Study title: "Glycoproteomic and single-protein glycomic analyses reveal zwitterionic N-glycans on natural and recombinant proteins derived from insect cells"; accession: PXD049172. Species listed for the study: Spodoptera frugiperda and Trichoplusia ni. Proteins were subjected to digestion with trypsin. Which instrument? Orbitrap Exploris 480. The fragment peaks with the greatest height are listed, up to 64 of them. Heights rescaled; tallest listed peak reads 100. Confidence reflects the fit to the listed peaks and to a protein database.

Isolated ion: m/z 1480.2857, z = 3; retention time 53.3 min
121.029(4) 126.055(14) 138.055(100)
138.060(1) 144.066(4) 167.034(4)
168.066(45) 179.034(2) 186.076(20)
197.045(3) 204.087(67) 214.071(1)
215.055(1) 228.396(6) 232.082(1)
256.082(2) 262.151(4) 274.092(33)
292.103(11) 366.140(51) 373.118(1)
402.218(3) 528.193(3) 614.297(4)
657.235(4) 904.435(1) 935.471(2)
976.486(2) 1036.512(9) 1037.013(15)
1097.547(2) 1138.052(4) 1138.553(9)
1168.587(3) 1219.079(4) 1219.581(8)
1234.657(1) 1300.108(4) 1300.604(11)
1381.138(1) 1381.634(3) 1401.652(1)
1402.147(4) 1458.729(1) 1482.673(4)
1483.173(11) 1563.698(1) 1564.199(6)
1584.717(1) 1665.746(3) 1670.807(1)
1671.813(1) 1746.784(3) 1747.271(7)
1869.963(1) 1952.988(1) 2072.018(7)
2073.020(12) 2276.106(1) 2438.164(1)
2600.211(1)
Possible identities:
* KLC(cam)PDC(cam)PLLAPLN(HexNAc5Hex6NeuAc2)DSR | fairly high, 90%
Formula: C177H292N30O96S2; Calculated monoisotopic mass: 4437.8331 Da; Species: Bos taurus; Neutral mass: 4437.835 Da; Residues the ladder does not order: K1-C3, P4-D5, C6-L9, P11-D14, S15-R16
Assigned peaks: 138.055 ox HexNAc fragment, 204.087 ox HexNAc, 366.140 ox HexHexNAc, 168.066 ox HexNAc-2H2O, 274.092 ox NeuAc-H2O, 186.076 ox HexNAc-H2O, 1037.013 Y1 2+ isotope, 2073.020 Y1 isotope, 292.103 ox NeuAc, 1300.604 Y4 2+ isotope, 1138.553 Y2 2+ isotope, 1036.512 Y1 2+, 1219.581 Y3 2+ isotope, 2072.018 Y1, 144.066 ox HexNAc fragment, 262.151 y2, 1300.108 Y4 2+, 657.235 ox HexHexNAcNeuAc, 614.297 b5, 1219.079 Y3 2+, 1138.052 Y2 2+, 1168.587 b10, 528.193 ox Hex2HexNAc, 402.218 b3, 1381.634 Y5 2+ isotope, 1097.547 b9, 373.118 int C(cam)PD, 1381.138 Y5 2+